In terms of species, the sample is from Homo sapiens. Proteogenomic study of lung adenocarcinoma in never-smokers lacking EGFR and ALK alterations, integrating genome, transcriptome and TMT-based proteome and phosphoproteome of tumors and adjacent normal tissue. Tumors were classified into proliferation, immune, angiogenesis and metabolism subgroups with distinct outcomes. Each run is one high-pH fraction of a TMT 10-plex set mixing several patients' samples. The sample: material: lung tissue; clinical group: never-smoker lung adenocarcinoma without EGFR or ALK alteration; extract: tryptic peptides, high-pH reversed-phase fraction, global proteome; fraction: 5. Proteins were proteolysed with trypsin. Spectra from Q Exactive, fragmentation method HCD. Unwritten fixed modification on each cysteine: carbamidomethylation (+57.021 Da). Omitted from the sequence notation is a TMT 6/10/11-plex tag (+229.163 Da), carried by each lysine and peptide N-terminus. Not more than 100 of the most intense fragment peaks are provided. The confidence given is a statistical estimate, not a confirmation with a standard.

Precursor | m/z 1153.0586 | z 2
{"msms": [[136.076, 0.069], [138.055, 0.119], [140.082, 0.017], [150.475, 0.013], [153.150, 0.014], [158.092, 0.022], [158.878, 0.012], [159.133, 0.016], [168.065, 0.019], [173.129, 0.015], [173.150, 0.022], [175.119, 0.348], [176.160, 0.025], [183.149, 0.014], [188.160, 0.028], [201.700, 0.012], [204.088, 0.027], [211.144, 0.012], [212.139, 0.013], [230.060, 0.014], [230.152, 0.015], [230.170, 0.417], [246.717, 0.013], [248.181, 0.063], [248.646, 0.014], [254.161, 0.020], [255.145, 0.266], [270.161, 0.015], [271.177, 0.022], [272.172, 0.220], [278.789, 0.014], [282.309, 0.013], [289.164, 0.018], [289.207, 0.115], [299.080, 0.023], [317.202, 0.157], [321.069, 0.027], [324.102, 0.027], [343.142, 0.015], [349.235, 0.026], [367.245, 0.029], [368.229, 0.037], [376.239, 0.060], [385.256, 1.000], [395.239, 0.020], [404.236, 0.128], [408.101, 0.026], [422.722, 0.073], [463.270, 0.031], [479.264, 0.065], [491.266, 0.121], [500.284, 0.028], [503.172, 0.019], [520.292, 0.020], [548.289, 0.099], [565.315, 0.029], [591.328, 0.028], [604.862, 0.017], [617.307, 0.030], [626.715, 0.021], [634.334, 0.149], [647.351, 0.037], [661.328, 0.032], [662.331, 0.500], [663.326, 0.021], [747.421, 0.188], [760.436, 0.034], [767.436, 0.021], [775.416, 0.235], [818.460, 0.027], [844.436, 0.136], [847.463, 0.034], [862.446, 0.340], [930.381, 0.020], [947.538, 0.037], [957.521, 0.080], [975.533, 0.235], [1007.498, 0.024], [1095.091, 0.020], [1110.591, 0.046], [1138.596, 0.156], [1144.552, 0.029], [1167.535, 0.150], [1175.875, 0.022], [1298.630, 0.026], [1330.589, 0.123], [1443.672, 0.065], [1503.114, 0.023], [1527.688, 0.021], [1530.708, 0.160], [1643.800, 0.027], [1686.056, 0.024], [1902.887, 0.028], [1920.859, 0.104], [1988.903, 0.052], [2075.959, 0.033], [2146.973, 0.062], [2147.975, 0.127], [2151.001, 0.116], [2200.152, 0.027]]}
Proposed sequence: SSSGNISLYCCSIFDLPR
Probability correct: 99%
Modifications: only the fixed ones
Theoretical neutral mass: 2304.1081 Da
Precursor mass error: -2.4 ppm
Cleavages seen: 17 of 17
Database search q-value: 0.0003
Observed mass: 2304.103 Da
Order taken from the database: none
Matched peaks:
mz,ion
385.256,y3
662.331,b5
230.170,whole tag
175.119,y1
862.446,b7
255.145,y2-NH3
975.533,b8
775.416,b6
272.172,y2
747.421,a6
1530.708,y12
317.202,b1
1138.596,b9
1167.535,y9
634.334,a5
844.436,b7-H2O
404.236,b2
1330.589,y10
491.266,b3
289.207,a1
1920.859,b15
548.289,b4
957.521,b8-H2O
136.076,Imm-Y
1443.672,y11
376.239,a2
368.229,y3-NH3
647.351,y5
947.538,a8
760.436,y6
847.463,y7
463.270,a3
1144.552,precursor-NH3++
367.245,y3-H2O
500.284,y4
321.069,int. CC
324.102,int. YC
1643.800,y13
1298.630,b10
408.101,int. CCS
1007.498,y8
158.092,y1-NH3
1527.688,b12-H2O
520.292,a4
254.161,y2-H2O
183.149,int. LP-CO
211.144,int. LP